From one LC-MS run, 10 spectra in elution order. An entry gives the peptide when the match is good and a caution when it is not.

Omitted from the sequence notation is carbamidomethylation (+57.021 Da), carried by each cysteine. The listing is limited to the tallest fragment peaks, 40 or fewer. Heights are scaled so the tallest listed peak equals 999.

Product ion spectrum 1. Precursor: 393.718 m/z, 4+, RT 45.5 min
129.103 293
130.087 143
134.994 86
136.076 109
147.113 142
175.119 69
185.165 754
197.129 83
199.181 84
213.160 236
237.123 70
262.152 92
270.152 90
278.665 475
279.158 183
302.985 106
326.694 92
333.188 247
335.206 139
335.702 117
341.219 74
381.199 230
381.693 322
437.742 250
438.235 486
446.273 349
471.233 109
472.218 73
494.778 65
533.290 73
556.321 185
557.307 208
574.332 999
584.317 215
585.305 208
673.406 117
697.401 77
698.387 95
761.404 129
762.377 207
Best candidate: GQRELIIGDRQ[+0.9840]TGK
Estimated confidence: likely
Competing matches: none in contention
Matched peaks: 147.113 y(1); 762.377 y(7); 381.693 y(7)^2+; 438.235 y(8)^2+; 494.778 y(9)^2+; 471.233 b(4); 584.317 b(5); 697.401 b(6); 129.103 y(1)-H2O; 130.087 y(1)-NH3; 556.321 a(5)

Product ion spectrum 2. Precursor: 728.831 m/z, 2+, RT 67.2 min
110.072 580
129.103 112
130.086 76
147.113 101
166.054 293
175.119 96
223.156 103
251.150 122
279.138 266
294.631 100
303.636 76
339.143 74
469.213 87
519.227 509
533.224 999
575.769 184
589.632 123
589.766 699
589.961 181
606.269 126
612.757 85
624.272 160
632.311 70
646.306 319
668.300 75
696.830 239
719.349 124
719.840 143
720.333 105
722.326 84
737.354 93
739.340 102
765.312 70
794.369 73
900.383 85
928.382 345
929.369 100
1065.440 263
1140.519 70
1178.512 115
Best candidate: YERDSNYHLLM[+15.9949]
Estimated confidence: confident
Competing matches: none in contention
Calculated mass: 1455.6453 Da | Source protein: Glutamate dehydrogenase 1, mitochondrial (Glud1, P26443)
Matched peaks: 166.054 y(1); 279.138 y(2); 765.312 b(6); 928.382 b(7); 1065.440 b(8); 533.224 b(8)^2+; 589.766 b(9)^2+; 646.306 b(10)^2+; 900.383 a(7); 696.830 prec-CH4SO^2+; 223.156 int. HL-CO; 251.150 int. HL; 110.072 imm. H

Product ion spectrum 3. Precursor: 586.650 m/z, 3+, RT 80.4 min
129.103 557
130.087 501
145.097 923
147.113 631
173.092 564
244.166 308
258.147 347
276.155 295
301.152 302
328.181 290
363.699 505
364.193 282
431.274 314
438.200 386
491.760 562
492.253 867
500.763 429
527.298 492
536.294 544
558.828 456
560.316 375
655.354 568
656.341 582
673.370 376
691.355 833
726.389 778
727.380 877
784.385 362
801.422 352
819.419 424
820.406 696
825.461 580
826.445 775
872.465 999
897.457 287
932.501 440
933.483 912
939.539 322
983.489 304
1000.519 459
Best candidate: RELQQAVLQ[+0.9840]MEQRK
Estimated confidence: likely
Competing matches: RELQQ[+0.9840]AVLQMEQRK [unlikely]
The doubt is over which residue is modified.
Matched peaks under the best match: 147.113 y(1); 431.274 y(3); 560.316 y(4); 691.355 y(5); 820.406 y(6); 933.483 y(7); 801.422 y(13)^2+; 527.298 b(4); 655.354 b(5); 328.181 b(5)^2+; 726.389 b(6); 363.699 b(6)^2+; 825.461 b(7); 129.103 y(1)-H2O; 130.087 y(1)-NH3

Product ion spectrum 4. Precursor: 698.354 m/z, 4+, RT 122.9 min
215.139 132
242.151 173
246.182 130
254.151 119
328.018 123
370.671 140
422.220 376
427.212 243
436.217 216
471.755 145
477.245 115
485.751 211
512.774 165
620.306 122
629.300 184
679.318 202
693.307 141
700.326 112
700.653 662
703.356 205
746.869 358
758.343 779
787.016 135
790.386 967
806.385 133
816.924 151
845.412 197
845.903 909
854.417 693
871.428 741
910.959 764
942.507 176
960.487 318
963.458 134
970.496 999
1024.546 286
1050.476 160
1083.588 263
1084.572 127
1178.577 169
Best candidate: GTGREQQ[+0.9840]IVIQSSGGLSKDDIENMVK
Estimated confidence: probable
Competing matches: GTGREQ[+0.9840]QIVIQSSGGLSKDDIENMVK [unlikely]
The doubt is over which residue is modified.
Calculated mass: 2789.3865 Da | Source protein: Stress-70 protein, mitochondrial (Hspa9, P38647)
Matched peaks under the best match: 246.182 y(2); 620.306 y(5); 1178.577 y(10); 703.356 y(13)^2+; 746.869 y(14)^2+; 790.386 y(15)^2+; 854.417 y(16)^2+; 910.959 y(17)^2+; 960.487 y(18)^2+; 629.300 b(6); 758.343 b(7); 871.428 b(8); 436.217 b(8)^2+; 970.496 b(9); 485.751 b(9)^2+; 1083.588 b(10); 845.412 y(16)-H2O^2+; 845.903 y(16)-NH3^2+; 370.671 b(7)-H2O^2+; 427.212 b(8)-H2O^2+; 942.507 a(9); 242.151 int. IQ

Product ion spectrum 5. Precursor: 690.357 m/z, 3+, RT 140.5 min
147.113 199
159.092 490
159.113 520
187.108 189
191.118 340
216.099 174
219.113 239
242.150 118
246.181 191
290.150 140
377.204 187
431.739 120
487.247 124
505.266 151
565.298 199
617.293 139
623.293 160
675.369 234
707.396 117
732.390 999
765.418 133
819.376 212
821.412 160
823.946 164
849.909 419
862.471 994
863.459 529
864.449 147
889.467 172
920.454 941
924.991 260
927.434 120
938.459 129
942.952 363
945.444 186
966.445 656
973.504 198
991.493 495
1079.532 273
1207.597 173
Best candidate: GGAAADRGYFIQPTVFGDVK
Estimated confidence: probable
Competing matches: none in contention
Calculated mass: 2068.0378 Da | Source protein: Aldehyde dehydrogenase, mitochondrial (Aldh2, P47738)
Matched peaks: 147.113 y(1); 246.181 y(2); 565.298 y(5); 765.418 y(7); 862.471 y(8); 431.739 y(8)^2+; 819.376 b(9); 966.445 b(10); 1079.532 b(11); 1207.597 b(12); 973.504 y(9)-NH3; 617.293 int. PTVFGD

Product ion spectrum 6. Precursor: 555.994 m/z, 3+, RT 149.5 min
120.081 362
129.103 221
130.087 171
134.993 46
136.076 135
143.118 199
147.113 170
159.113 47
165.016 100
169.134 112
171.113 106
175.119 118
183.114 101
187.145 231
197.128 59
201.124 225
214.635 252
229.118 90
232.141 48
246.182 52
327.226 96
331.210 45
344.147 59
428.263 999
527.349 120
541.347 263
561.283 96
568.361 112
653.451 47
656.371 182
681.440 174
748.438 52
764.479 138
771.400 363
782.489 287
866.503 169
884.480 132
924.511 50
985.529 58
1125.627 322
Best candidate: GILRQITIN[+0.9840]DLPVGR
Estimated confidence: confident
Competing matches: none in contention
Calculated mass: 1664.9574 Da | Source protein: Peroxiredoxin-1 (Prdx1, P35700)
Matched peaks: 175.119 y(1); 232.141 y(2); 331.210 y(3); 428.263 y(4); 214.635 y(4)^2+; 541.347 y(5); 656.371 y(6); 771.400 y(7); 884.480 y(8); 985.529 y(9); 748.438 y(13)^2+; 171.113 b(2); 568.361 b(5); 681.440 b(6); 782.489 b(7); 1125.627 b(10); 764.479 b(7)-H2O; 143.118 a(2); 653.451 a(6); 169.134 int. PV-CO; 197.128 int. PV; 201.124 int. IN[+0.9840]-CO; 229.118 int. IN[+0.9840]; 344.147 int. IN[+0.9840]D

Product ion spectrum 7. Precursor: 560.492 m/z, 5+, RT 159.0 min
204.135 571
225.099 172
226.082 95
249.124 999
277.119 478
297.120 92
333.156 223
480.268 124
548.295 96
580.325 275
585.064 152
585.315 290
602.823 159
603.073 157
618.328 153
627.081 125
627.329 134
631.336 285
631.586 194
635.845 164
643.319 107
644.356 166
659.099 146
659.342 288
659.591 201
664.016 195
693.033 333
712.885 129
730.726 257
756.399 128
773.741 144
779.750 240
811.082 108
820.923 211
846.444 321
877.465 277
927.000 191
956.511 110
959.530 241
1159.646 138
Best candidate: FENAFLSHVISQ[+0.9840]HQSLLGNIRSDGK
Estimated confidence: probable
Competing matches: none in contention
Calculated mass: 2797.4147 Da | Source protein: ATP synthase F(1) complex subunit alpha, mitochondrial (Atp5f1a, Q03265)
Matched peaks: 204.135 y(2); 846.444 y(8); 959.530 y(9); 480.268 y(9)^2+; 1159.646 y(11); 580.325 y(11)^2+; 644.356 y(12)^2+; 712.885 y(13)^2+; 820.923 y(15)^2+; 877.465 y(16)^2+; 585.315 y(16)^3+; 927.000 y(17)^2+; 664.016 y(18)^3+; 693.033 y(19)^3+; 730.726 y(20)^3+; 779.750 y(21)^3+; 277.119 b(2); 635.845 y(12)-NH3^2+; 249.124 a(2); 225.099 int. SH; 333.156 int. NAF

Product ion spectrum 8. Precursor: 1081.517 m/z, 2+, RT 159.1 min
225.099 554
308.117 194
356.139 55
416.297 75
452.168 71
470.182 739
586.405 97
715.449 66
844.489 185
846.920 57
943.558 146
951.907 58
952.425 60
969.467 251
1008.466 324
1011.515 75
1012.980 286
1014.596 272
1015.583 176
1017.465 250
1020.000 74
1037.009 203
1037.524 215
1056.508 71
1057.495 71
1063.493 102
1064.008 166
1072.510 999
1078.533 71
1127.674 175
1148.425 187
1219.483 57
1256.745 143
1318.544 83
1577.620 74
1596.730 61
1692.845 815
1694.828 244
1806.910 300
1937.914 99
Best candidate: none found

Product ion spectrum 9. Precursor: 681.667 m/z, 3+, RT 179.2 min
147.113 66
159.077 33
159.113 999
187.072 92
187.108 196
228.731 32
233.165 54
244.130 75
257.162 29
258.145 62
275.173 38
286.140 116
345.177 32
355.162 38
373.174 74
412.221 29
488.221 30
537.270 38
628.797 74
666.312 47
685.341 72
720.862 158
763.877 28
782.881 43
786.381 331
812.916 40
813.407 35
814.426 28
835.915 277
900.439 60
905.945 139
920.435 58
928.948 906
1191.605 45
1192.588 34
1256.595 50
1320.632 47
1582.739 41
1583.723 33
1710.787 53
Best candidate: SVGEVMAIGRTFEES[+27.9949]FQK
Estimated confidence: probable
Competing matches: none in contention
Calculated mass: 2041.9779 Da | Source protein: Carbamoyl-phosphate synthase [ammonia], mitochondrial (Cps1, Q8C196)
Matched peaks: 147.113 y(1); 275.173 y(2); 537.270 y(4); 666.312 y(5); 1256.595 y(10); 628.797 y(10)^2+; 685.341 y(11)^2+; 720.862 y(12)^2+; 786.381 y(13)^2+; 835.915 y(14)^2+; 900.439 y(15)^2+; 928.948 y(16)^2+; 187.108 b(2); 244.130 b(3); 373.174 b(4); 257.162 y(2)-H2O; 258.145 y(2)-NH3; 920.435 y(16)-NH3^2+; 355.162 b(4)-H2O; 159.113 a(2); 345.177 a(4); 159.077 int. GE-CO; 187.072 int. GE; 286.140 int. VGE

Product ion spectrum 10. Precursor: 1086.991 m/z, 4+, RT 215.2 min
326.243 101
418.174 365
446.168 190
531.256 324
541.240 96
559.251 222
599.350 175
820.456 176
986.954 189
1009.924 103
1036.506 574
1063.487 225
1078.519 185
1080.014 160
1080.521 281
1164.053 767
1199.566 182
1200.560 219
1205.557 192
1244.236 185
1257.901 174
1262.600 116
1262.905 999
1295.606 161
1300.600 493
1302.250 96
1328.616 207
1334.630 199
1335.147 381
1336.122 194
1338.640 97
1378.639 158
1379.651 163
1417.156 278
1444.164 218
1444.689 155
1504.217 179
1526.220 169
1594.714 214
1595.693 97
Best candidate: GSDWLGDQDAIHYMTEQAPASVVELEN[+0.9840]YGMPFSRTEDGK
Estimated confidence: likely
Competing matches: none in contention
Matched peaks: 1036.506 y(9); 986.954 y(17)^2+; 1080.014 y(19)^2+; 1164.053 y(21)^2+; 1199.566 y(22)^2+; 1378.639 y(25)^2+; 1444.164 y(26)^2+; 1205.557 y(32)^3+; 1262.905 y(34)^3+; 1300.600 y(35)^3+; 446.168 b(4); 559.251 b(5); 1009.924 b(18)^2+; 541.240 b(5)-H2O; 418.174 a(4); 531.256 a(5); 1080.521 y(19)^2+ isotope

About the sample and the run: Sampled organism(s): Mus musculus. The sample: material: primary hepatocytes; genotype: liver-specific Cluh knockout. Digest: trypsin. MS/MS on Q Exactive, fragmentation by HCD.